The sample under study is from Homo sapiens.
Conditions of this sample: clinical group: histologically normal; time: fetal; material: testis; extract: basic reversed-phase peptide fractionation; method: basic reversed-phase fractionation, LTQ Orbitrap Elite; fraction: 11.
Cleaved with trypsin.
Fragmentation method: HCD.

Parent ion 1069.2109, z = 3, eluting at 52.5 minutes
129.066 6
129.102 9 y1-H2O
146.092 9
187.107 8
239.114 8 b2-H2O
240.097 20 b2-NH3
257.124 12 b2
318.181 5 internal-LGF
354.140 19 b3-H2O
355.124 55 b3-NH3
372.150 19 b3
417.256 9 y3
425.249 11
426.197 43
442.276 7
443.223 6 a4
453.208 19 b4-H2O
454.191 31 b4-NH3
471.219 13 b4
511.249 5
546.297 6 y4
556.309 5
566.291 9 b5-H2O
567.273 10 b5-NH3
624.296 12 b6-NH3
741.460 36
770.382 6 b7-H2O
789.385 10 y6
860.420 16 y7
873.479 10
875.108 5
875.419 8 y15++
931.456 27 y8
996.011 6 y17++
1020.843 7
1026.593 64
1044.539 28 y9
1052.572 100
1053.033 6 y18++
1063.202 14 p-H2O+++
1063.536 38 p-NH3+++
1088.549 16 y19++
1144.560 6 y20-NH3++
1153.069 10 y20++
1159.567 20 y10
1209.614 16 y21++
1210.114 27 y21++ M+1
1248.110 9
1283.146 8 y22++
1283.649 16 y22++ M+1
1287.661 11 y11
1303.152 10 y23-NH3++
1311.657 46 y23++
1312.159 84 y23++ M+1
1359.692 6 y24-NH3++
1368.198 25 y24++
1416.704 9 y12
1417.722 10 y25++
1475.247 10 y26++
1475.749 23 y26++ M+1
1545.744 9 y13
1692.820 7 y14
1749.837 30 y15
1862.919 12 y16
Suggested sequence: QQDVLGFLEANKIGFEEKDIAANEENRK
Probability correct: 99%
Modified residues: none | Chemical formula: C139H221N39O48 | Calculated mass: 3204.6051 Da | Error: +1.8 ppm | Share of listed intensity explained: 72% | Cleavages seen: 23 of 27 | From protein: Adapter SH3BGRL (SH3BGRL, O75368) | Taxon: Homo sapiens | Residues the ladder does not order: N23-E24, N26-K28